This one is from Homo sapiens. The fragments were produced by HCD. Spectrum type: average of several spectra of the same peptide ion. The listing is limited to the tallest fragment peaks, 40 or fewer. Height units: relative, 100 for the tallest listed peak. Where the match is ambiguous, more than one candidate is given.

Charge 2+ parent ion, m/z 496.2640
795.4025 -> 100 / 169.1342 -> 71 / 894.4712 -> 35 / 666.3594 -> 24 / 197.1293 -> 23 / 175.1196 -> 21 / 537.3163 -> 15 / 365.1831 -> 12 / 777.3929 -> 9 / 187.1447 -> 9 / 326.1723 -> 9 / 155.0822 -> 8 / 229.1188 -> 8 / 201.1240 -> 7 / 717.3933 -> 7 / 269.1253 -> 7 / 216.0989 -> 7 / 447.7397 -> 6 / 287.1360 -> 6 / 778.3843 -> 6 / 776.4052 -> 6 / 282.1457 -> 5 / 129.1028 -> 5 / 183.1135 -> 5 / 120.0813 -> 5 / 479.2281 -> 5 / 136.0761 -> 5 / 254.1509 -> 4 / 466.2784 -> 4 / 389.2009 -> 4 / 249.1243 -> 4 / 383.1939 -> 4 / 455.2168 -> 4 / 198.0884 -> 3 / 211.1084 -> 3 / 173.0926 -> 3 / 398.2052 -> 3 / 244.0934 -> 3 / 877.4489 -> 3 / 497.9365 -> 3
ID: PVEEAYKR
Confidence: 99%
Chemical formula: C44H70N12O14 | Share of listed intensity explained: 76% | Backbone bonds with an ion: 6 of 7 | Protein match: Desmoplakin (DSP, P15924) | Location: 2311-2318 | Residues the ladder does not order: Y6-K7
Assignments:
136.08  Y immonium
169.13  a2
175.12  y1
197.13  b2
201.12  int(VE-CO)
211.11  int(VE-H2O)
229.12  int(VE)
326.17  b3
389.20  y6-H2O 2+
398.21  y6 2+
447.74  y7 2+
455.22  b4
466.28  y3
537.32  y4
666.36  y5
777.39  y6-H2O
778.38  y6-H2O isotope
795.40  y6
877.45  y7-NH3
894.47  y7